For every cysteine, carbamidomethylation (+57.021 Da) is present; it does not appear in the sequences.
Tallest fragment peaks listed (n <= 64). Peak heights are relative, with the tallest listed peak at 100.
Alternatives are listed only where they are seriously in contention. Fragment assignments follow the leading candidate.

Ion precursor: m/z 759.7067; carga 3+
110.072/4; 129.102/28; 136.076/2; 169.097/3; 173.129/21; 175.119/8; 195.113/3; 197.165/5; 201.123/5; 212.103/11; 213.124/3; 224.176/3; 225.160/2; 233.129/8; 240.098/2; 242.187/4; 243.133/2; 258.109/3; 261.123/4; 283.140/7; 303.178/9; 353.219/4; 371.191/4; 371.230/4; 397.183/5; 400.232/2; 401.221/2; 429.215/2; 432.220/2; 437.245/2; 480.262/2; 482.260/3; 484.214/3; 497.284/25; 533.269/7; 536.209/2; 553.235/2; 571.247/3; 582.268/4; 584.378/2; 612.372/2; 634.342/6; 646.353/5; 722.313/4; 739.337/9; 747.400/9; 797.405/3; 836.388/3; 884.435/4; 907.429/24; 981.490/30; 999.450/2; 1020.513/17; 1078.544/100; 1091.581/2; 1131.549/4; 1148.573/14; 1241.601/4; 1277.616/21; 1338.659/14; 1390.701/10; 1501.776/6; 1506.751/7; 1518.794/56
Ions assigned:
m/z 175.12: y1 +R
m/z 303.18: y2 +Q
m/z 400.23: y3 +P
m/z 497.28: y4 +P
m/z 634.34: y5 +H
m/z 797.41: y6 +Y
m/z 884.44: y7 +S
m/z 981.49: y8 +P
m/z 1078.54: y9 +P
m/z 1241.60: y10 +Y
m/z 1338.66: y11 +P
m/z 1506.75: y13 +PA
m/z 201.12: b2 +TV
m/z 173.13: a2
m/z 169.10: PA internal
m/z 195.11: PP internal
m/z 212.10: PN internal
m/z 233.13: PY-CO internal
m/z 261.12: PY internal
m/z 283.14: PNA internal
m/z 397.18: PNAN internal
m/z 429.22: PAPY internal
m/z 484.21: PNANS internal
m/z 571.25: PNANSS internal
m/z 582.27: PPSYH internal
m/z 110.07: immonium H
m/z 136.08: immonium Y
First choice: TVPNANSSPAPYPPSYHPPQR
Conf.: secure
Close rivals: none close
Explained intensity: 52% | Bond coverage: 13 of 20 | Observed mass: 2276.098 Da | Order taken from the database: T1-V2, P3-S8, P9-A10

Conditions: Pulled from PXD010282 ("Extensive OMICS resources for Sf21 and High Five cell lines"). Organisms in this study: Spodoptera frugiperda and Trichoplusia ni. Recorded for this sample: strain: Sf21; material: cells; extract: tryptic peptides, high pH reversed-phase prefractionated; method: MaxQuant Andromeda peak list, HCD FTMS. Enzymatic digestion was performed using trypsin. Peaks come from MaxQuant's processed lists, in which most multiply charged fragments are given as 1+.